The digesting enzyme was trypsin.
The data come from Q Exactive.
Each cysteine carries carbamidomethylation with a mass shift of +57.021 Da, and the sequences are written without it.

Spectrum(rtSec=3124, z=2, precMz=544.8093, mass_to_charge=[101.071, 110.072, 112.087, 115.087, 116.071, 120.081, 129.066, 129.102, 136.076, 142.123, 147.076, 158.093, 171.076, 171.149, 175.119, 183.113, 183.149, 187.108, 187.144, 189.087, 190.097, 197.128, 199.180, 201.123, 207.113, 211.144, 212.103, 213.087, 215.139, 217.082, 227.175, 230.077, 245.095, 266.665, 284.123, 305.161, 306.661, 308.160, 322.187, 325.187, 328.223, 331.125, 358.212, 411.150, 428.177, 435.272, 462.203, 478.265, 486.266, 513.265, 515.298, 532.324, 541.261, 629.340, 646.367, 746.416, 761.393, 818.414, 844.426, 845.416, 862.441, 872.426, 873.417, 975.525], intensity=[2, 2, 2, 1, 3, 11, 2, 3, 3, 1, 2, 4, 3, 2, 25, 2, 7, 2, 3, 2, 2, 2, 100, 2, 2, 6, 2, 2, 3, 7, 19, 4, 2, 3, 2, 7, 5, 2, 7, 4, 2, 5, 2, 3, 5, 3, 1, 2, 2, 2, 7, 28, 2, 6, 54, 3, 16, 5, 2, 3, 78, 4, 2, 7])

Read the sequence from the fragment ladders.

Precursor at m/z 544.8093 and 2+, hence neutral mass 1087.604 Da.

In the y series, reading runs from the C-terminus and begins at water plus a proton (19.018):
y1 175.119: +156.101 = R
y2 322.187: +147.068 = F
y3 435.272: +113.085 = L/I
y4 532.324: +97.052 = P
y5 646.367: +114.043 = N
y6 761.393: +115.026 = D
y7 862.441: +101.048 = T
y8 975.525: +113.084 = L/I
From: last y ion; to: whole peptide (MH+); difference: 113.09 = L/I

b ladder, starting at 1.007 for a proton, read from the N-terminus:
b2 227.175: +226.168 = tentatively L/I + L/I
b3 328.223: +101.048 = T

LITDNPIFR, calculated mass 1087.603 Da, is the peptide that was matched. Telling L from I takes more than these masses.

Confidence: 99%
Interpreted peaks: immonium R-NH3 112.087, immonium F 120.081, y1-NH3 158.093, y1 175.119, internal PI-CO 183.149, internal IT-CO 187.144, internal TD-CO 189.087, internal IT-H2O 197.128, a2 199.180, internal PI 211.144, internal NP 212.103, internal IT 215.139, internal TD 217.082, b2 227.175, internal DN 230.077, y4^2 266.665, y2-NH3 305.161, y2 322.187, internal NPI 325.187, b3 328.223, internal TDN 331.125, internal PIF 358.212, internal TDNP 428.177, y3 435.272, y4-NH3 515.298, y4 532.324, y5-NH3 629.340, y5 646.367, y6 761.393, y7-H2O 844.426, y7-NH3 845.416, y7 862.441, y8 975.525